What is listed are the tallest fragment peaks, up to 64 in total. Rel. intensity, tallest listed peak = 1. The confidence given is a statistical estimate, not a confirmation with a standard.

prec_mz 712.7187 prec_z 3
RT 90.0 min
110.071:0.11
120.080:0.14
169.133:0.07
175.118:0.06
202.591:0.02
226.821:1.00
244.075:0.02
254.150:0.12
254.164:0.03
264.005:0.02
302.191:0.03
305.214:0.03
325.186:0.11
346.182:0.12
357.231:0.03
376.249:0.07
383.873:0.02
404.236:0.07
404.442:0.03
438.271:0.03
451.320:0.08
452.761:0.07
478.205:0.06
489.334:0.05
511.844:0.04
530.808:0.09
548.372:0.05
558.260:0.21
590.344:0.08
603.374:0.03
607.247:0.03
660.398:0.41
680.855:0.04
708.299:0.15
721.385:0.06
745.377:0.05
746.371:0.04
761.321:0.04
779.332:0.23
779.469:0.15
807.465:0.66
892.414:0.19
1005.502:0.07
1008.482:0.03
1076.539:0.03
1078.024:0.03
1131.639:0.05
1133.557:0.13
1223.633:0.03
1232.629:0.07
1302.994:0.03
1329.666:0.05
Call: [TMTpro]-ALGGGFPVGALLATEECAR [99%]
Chemical formula: C88[13C]7H155N23[15N]2O28S | Error: -1.3 ppm | Share of listed intensity explained: 54% | Bond coverage: 15 of 18 | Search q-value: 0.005 | Order not shown by the fragments: E16-A18
Fragment ions: 175.118: y1; 478.205: y4; 607.247: y5; 708.299: y6; 779.332: y7; 892.414: y8; 1005.502: y9; 1076.539: y10; 1133.557: y11; 1232.629: y12; 1329.666: y13; 376.249: b1; 489.334: b2; 603.374: b4; 660.398: b5; 807.465: b6; 1131.639: b10; 761.321: y7-H2O; 779.469: a6; 254.150: internal-PVG; 325.186: internal-PVGA; 438.271: internal-PVGAL; 120.080: imm(F); 305.214: tag ion

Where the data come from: Enzymatic digestion was performed using trypsin. Instrument | Orbitrap Fusion Lumos.